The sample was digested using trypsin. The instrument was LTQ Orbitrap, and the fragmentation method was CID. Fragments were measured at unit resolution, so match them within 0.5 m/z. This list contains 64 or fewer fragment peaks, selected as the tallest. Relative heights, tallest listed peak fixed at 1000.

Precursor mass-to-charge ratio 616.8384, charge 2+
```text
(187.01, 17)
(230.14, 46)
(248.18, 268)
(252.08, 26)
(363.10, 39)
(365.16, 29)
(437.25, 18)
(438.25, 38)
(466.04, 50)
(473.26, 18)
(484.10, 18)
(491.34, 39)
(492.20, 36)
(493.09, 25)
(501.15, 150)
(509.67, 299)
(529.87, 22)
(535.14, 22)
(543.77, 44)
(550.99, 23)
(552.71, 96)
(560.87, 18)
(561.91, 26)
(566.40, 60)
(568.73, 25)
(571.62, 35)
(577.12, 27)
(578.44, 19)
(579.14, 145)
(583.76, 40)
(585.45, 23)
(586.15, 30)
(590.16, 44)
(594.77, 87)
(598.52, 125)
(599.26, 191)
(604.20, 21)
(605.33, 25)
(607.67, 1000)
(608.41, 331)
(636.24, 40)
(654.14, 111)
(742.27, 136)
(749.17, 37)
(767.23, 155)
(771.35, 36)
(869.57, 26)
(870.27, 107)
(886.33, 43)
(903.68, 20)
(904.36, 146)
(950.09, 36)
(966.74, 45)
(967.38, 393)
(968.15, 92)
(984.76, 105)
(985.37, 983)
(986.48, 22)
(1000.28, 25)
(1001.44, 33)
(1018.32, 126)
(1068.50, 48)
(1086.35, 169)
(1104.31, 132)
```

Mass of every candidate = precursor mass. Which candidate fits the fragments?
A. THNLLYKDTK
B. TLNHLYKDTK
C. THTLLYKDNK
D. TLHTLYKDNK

Candidate B, TLNHLYKDTK.

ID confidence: 0.99
Peak labels: 187.01: a2, 363.10: y3, 466.04: b4, 509.67: y8++, 579.14: b5, 607.67: precursor-H2O++, 636.24: y5-H2O, 654.14: y5, 742.27: b6, 749.17: y6-H2O, 767.23: y6, 870.27: b7, 886.33: y7-H2O, 904.36: y7, 967.38: b8-H2O, 985.37: b8, 986.48: b8 13C, 1000.28: y8-H2O, 1018.32: y8, 1068.50: b9-H2O, 1086.35: b9